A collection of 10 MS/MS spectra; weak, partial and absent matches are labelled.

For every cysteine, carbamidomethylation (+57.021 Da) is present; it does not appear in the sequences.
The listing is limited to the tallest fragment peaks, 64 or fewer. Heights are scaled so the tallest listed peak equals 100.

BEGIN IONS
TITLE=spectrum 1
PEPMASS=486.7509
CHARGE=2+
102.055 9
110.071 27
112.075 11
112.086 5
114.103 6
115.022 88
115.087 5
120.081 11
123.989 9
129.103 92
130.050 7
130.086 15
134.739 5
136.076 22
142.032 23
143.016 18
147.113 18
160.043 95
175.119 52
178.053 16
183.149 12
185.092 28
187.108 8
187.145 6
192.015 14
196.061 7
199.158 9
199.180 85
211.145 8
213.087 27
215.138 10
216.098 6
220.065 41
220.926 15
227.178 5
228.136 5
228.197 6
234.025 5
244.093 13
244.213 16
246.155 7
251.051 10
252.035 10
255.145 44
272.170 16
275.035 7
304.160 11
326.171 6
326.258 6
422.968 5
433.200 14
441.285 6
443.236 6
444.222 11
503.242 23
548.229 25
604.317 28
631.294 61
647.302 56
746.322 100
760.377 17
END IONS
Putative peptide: IIDGAPCAR
Est. probability: 70%
Identified fragments: y1 = 175.119 | y2 = 246.155 | y4 = 503.242 | y6 = 631.294 | y7 = 746.322 | b2 = 227.178 | a2 = 199.180 | int. DGA = 244.093 | R-NH3 immonium = 112.086

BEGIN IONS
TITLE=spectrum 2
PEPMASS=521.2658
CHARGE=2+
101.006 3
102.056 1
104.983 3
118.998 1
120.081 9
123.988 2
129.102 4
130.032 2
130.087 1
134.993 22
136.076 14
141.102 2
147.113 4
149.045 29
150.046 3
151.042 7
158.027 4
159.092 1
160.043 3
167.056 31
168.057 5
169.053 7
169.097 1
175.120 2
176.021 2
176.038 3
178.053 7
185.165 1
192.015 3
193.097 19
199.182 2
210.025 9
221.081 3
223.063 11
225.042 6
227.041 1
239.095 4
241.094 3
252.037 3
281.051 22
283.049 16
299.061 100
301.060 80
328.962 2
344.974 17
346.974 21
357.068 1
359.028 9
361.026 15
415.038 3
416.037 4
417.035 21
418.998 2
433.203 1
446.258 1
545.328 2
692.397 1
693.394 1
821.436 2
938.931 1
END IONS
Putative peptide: unknown

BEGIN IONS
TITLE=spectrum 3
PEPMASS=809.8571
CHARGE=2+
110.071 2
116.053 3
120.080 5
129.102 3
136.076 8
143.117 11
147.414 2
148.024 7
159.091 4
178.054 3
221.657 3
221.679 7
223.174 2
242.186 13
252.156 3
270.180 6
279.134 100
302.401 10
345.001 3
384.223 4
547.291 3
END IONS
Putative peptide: unknown

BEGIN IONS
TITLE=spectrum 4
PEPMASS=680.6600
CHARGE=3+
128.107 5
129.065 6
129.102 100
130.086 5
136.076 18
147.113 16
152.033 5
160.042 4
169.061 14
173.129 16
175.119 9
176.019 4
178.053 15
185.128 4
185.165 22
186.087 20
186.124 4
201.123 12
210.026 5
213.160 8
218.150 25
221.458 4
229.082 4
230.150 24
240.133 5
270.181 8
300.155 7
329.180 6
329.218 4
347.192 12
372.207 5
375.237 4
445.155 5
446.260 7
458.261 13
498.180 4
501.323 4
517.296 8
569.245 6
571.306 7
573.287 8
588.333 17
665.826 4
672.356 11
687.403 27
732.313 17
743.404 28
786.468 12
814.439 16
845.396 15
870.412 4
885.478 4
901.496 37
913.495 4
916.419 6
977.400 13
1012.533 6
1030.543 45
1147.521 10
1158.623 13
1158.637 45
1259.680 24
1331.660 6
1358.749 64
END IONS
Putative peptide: no confident match

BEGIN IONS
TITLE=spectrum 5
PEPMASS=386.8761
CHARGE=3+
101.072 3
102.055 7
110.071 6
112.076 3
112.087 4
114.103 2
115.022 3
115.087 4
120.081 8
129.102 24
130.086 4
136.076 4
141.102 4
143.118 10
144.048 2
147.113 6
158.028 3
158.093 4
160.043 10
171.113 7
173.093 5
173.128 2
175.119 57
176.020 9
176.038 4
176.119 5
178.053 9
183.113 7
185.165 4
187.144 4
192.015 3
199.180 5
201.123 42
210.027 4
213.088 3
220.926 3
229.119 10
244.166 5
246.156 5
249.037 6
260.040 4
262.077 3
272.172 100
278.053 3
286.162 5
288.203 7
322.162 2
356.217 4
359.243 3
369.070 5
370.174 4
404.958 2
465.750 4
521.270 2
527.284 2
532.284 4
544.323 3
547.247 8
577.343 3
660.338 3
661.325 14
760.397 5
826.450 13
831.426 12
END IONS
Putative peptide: VEVAVEKNDR
Est. probability: 85%
Identified fragments: y1 = 175.119 | y4 = 532.284 | y5 = 661.325 | y6 = 760.397 | y7 = 831.426 | y8²⁺ = 465.750 | b2 = 229.119 | y1-NH3 = 158.093 | y5-H2O²⁺ = 322.162 | y9-H2O²⁺ = 521.270 | a2 = 201.123 | E immonium = 102.055 | R-NH3 immonium = 112.087

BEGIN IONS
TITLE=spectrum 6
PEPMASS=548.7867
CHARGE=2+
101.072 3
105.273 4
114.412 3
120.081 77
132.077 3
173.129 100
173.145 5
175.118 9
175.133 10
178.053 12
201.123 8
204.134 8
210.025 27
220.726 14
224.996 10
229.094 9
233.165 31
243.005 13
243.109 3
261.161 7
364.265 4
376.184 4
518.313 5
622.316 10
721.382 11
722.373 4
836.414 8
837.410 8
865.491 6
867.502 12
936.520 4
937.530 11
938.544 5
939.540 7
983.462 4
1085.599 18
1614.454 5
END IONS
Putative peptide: LFDVGDFVGK
Est. probability: 70%
Identified fragments: y2 = 204.134 | y6 = 622.316 | y7 = 721.382 | y8 = 836.414 | b2 = 261.161 | b3 = 376.184 | a2 = 233.165 | F immonium = 120.081

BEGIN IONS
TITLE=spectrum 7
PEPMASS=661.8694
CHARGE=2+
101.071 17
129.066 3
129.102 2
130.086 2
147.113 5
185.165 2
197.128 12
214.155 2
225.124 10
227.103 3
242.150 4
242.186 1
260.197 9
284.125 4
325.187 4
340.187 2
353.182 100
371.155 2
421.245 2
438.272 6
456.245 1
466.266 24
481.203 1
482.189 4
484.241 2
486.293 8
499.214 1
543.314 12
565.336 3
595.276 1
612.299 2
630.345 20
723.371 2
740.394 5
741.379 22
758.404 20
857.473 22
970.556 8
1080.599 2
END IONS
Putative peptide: none found

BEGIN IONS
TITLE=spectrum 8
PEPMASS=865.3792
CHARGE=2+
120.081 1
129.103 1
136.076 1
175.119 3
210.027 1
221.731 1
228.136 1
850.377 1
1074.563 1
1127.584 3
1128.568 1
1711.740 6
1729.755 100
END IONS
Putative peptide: no reliable match

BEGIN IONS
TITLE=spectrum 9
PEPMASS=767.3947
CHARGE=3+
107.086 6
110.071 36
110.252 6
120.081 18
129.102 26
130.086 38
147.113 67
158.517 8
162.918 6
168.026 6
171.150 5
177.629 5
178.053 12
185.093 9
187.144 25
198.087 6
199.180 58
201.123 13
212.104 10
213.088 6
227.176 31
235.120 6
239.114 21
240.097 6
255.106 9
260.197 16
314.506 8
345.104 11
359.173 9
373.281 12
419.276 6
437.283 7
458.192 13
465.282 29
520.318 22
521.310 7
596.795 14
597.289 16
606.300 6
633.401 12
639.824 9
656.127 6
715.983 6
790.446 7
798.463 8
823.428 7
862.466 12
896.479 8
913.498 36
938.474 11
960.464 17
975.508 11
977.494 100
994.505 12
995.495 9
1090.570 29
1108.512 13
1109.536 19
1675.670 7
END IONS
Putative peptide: not identified

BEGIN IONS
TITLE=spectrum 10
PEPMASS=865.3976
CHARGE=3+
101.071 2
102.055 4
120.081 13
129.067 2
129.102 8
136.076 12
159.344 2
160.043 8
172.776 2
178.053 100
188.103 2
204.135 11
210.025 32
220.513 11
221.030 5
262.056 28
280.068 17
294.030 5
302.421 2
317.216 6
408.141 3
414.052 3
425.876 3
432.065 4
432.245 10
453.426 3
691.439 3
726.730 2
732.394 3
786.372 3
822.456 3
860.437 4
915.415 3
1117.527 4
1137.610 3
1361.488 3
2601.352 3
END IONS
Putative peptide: EKEEAQAFAADTGEEQEDALDLGK
Est. probability: 90%
Identified fragments: y2 = 204.135 | y3 = 317.216 | y4 = 432.245 | y8 = 860.437 | y10 = 1117.527 | b7 = 786.372 | y1-H2O = 129.102 | b8-H2O = 915.415 | a1 = 102.055 | Q immonium = 101.071 | F immonium = 120.081

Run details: The digestion used trypsin. The mass spectrometer used for acquisition was Orbitrap Fusion. The software merged each recognised isotope cluster into one peak at charge 1.